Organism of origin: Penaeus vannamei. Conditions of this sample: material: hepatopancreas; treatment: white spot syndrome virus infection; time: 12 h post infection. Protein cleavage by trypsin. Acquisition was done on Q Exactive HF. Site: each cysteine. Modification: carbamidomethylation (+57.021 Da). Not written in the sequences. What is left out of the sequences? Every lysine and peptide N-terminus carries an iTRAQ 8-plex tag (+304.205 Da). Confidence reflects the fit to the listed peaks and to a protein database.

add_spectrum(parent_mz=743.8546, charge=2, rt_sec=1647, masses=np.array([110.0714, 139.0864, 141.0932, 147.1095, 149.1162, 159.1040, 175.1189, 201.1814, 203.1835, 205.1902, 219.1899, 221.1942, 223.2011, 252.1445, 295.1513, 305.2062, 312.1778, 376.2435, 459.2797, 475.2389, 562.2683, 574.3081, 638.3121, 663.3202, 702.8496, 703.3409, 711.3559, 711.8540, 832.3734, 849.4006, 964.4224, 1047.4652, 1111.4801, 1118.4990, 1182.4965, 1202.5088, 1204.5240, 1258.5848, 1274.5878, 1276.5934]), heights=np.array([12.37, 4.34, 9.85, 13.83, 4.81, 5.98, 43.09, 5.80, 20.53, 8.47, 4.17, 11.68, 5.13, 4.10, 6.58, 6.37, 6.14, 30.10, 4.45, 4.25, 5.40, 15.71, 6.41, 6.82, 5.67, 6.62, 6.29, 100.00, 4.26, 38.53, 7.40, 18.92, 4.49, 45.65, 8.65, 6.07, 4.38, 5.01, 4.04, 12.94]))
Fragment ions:
110.07,imm(H)
175.12,y1
295.15,y2-NH3
312.18,y2
376.24,b1
475.24,y3
562.27,y4
638.31,b3
663.32,y5
711.85,precursor-CH4SO++
832.37,y6-NH3
849.40,y6
964.42,y7
1047.47,y8-CH4SO
1111.48,y8
Proposed sequence: AM(+15.99)DWTSYHR (prob. 0.99)
Elemental formula: C58[13C]7H95N18[15N]O19S
Calculated mass: 1485.6978 Da
Precursor error: -2.1 ppm
Explained intensity: 56%
Bonds covered: 8 of 8
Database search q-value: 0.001
Protein: Zinc carboxypeptidase A 1 (C7M84_024972, A0A423TZK7)
Observed mass: 1485.695 Da